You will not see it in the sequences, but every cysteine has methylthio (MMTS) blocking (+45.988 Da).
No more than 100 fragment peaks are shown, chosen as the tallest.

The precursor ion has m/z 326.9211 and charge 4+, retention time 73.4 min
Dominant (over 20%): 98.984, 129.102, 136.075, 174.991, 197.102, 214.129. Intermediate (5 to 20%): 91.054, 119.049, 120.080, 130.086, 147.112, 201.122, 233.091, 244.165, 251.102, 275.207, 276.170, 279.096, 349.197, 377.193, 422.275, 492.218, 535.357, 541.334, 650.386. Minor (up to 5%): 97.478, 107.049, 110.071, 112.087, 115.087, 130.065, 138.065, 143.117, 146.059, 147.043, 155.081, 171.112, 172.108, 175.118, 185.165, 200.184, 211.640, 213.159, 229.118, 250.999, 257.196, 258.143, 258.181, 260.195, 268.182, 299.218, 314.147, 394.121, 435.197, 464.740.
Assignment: GRYDYDLFKK (prob. 99%)
Modified residues: none | Chemical formula: C61H89N15O17 | Precursor error: -0.6 ppm | Matched intensity: 72% | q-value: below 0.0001 | Source protein: Heat shock protein 104 (HSP104, P31539) | Location: 58-67 | Protein's organism: Saccharomyces cerevisiae | Neutral mass: 1303.655 Da | Residues whose order the peaks leave open: G1-R2
Annotation: 112.09 -> R-NH3 immonium; 120.08 -> F immonium; 129.10 -> y1-H2O; 130.09 -> y1-NH3; 136.08 -> Y immonium; 147.11 -> y1; 197.10 -> b2-NH3; 201.12 -> int. DL-CO; 211.64 -> y3++; 214.13 -> b2; 229.12 -> int. DL; 251.10 -> int. YD-CO; 257.20 -> y2-H2O; 258.18 -> y2-NH3; 268.18 -> y4++; 275.21 -> y2; 276.17 -> int. FK; 279.10 -> int. YD; 349.20 -> a3; 377.19 -> b3; 394.12 -> int. DYD; 422.28 -> y3; 435.20 -> int. RYD; 464.74 -> y7++; 492.22 -> b4; 535.36 -> y4; 650.39 -> y5

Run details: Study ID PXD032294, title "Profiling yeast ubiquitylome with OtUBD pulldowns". Taxonomy: Saccharomyces cerevisiae. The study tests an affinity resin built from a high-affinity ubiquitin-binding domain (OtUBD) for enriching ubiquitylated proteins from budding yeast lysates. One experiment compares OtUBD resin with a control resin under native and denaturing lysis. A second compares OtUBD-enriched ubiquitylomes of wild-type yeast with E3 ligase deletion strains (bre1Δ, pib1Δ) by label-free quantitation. The sample: material: whole cell lysate, affinity pulldown eluate; medium: YPD; time: mid-exponential phase. Enzyme: trypsin. Acquisition instrument: Q Exactive.